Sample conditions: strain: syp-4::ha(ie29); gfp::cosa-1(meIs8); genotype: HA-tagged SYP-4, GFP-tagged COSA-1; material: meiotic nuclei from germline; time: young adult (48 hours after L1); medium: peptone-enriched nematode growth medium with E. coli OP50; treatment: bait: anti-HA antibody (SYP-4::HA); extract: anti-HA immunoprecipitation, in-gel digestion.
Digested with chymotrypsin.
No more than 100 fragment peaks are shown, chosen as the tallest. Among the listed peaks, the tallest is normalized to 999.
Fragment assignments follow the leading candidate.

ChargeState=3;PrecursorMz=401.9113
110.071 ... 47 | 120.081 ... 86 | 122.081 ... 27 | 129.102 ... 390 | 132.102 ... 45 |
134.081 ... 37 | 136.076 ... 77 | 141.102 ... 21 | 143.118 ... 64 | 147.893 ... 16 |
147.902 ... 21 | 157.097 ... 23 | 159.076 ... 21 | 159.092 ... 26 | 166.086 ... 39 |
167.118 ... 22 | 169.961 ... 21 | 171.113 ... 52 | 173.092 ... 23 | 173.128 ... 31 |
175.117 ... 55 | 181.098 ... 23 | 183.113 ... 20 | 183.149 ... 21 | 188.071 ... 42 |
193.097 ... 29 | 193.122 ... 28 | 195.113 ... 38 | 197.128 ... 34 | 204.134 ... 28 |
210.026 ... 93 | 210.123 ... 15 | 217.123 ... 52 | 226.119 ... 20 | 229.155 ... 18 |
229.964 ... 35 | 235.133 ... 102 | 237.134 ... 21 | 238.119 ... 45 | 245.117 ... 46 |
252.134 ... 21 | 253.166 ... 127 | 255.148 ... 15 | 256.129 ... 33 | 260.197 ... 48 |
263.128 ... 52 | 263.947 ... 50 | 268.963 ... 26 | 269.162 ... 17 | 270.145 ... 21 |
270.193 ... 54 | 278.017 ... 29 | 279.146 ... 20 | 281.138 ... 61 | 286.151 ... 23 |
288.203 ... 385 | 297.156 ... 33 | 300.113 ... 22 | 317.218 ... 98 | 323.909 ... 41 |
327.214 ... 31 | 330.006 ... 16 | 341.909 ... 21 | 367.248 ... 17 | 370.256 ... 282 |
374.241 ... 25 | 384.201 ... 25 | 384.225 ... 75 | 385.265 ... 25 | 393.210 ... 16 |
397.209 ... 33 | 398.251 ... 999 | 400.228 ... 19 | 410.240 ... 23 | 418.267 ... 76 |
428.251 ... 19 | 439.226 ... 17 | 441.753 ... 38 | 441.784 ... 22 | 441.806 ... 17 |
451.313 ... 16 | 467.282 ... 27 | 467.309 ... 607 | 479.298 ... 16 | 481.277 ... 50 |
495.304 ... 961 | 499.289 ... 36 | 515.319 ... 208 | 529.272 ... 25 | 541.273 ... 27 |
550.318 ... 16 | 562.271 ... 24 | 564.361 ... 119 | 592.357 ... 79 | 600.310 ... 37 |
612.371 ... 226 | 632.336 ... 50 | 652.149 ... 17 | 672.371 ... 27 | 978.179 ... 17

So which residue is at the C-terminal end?
It is leucine or isoleucine (L/I).

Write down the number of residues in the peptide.
Residues: 12.

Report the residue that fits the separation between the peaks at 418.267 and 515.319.
The interval measures 97.052 and matches proline (P), residue mass 97.053.

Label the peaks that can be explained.
y1+ = 132.102 | int. TG = 159.076 | int. PP-CO = 167.118 | int. PP = 195.113 | int. GAP = 226.119 | int. PTG-H2O = 238.119 | b2-NH3+ = 253.166 | int. PTG = 256.129 | y2+ = 260.197 | b2+ = 270.193 | y3+ = 317.218 | b3+ = 327.214 | a4+ = 370.256 | int. PTGK = 384.225 | b4+ = 398.251 | y4+ = 418.267 | a5+ = 467.309 | int. PPTGK = 481.277 | b5+ = 495.304 | y5+ = 515.319 | a6+ = 564.361 | b6+ = 592.357 | y6+ = 612.371

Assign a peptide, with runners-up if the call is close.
{"LRGAPPPPTGKL": "99%"}

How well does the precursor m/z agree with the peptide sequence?
m/z calculated: 401.9118. Resulting error: -1.2 ppm.

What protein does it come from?
Transmembrane protein 120 homolog (tmem-120, O76687), residues 370 to 381.